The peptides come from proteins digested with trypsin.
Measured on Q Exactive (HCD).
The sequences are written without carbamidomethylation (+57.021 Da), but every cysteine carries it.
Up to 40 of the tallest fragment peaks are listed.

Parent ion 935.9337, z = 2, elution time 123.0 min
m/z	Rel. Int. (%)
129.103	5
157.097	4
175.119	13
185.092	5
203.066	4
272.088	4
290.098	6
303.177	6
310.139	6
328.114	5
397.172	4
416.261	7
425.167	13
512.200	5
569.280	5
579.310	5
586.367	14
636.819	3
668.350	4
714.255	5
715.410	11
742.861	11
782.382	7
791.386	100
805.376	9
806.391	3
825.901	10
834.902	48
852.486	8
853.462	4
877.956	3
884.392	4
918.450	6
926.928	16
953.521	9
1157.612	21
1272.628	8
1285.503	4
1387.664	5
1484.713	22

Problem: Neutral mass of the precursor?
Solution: 1869.853 Da. Working: subtract the proton mass 1.00728 from the m/z, then multiply by 2.

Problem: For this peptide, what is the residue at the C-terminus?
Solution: R (arginine).

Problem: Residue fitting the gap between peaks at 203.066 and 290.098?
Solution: Measured gap 87.032 versus residue mass 87.032: a match to serine (S).

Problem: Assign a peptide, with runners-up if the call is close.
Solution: SDSPPDDGFTHEGLLQR
Chance of being right: 0.99

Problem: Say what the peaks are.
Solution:
791.386 → y14(2+)
834.902 → y15(2+)
1484.713 → y13
1157.612 → y10
926.928 → parent-H2O(2+)
586.367 → y5
425.167 → int PPDD
175.119 → y1
742.861 → y13(2+)
715.410 → y6
825.901 → y15-H2O(2+)
953.521 → y8
1272.628 → y11
416.261 → y3
782.382 → y14-H2O(2+)
303.177 → y2
290.098 → b3
310.139 → int PPD
185.092 → int SP
714.255 → b7
1387.664 → y12
579.310 → y10(2+)
328.114 → int PDD
272.088 → b3-H2O
157.097 → int SP-CO
1285.503 → b12
203.066 → b2
397.172 → int DSPP
636.819 → y11(2+)

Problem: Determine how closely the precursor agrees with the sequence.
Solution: m/z calculated: 935.9319. Resulting error: +1.9 ppm.

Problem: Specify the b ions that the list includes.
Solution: b2, b3, b7 and b12.

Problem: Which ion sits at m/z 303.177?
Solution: The ion y2 gives the peak at m/z 303.177; it corresponds to the last 2 residues (QR), charge 1+.

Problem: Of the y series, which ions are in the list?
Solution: y1, y2, y3, y5, y6, y8, y10, y11, y12, y13, y14 and y15.